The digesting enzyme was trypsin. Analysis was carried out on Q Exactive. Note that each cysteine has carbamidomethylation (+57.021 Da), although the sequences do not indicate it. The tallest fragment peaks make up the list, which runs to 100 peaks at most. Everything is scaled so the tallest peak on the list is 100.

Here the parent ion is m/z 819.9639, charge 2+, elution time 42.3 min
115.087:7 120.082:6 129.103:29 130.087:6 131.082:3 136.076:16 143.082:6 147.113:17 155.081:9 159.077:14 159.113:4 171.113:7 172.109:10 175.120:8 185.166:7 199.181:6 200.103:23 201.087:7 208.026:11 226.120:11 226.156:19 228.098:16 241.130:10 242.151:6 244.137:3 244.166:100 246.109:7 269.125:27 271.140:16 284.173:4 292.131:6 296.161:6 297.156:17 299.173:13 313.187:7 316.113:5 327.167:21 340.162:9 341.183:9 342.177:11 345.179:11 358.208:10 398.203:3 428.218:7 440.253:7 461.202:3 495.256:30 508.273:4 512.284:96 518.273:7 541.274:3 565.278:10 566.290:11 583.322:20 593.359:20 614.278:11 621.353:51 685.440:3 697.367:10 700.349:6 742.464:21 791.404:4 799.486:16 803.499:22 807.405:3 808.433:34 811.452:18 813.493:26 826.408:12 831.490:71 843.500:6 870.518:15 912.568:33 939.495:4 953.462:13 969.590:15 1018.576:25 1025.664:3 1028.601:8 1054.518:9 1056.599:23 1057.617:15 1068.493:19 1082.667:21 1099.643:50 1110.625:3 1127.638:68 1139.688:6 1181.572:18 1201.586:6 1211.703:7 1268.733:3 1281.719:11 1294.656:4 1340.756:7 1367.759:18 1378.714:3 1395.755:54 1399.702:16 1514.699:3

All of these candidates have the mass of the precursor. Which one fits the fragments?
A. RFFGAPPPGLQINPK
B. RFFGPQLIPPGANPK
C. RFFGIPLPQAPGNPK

The answer is C.

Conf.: high, 99%
Ions assigned:
147.113  y1
244.166  y2
358.208  y3
512.284  y5
583.322  y6
808.433  y8
1018.576  y10
508.273  b4
621.353  b5
831.490  b7
1056.599  b9
1127.638  b10
1281.719  b12
1395.755  b13
129.103  y1-H2O
130.087  y1-NH3
226.156  y2-H2O
341.183  y3-NH3
398.203  y4-NH3
495.256  y5-NH3
566.290  y6-NH3
791.404  y8-NH3
593.359  a5
803.499  a7
1028.601  a9
1099.643  a10
1367.759  a13
811.452  precursor-NH3²⁺
155.081  internal-PG
171.113  internal-GI
172.109  internal-QA-CO
200.103  internal-QA
226.120  internal-PQ
269.125  internal-PGN
297.156  internal-PQA
340.162  internal-APGN
565.278  internal-PQAPGN
120.082  F immonium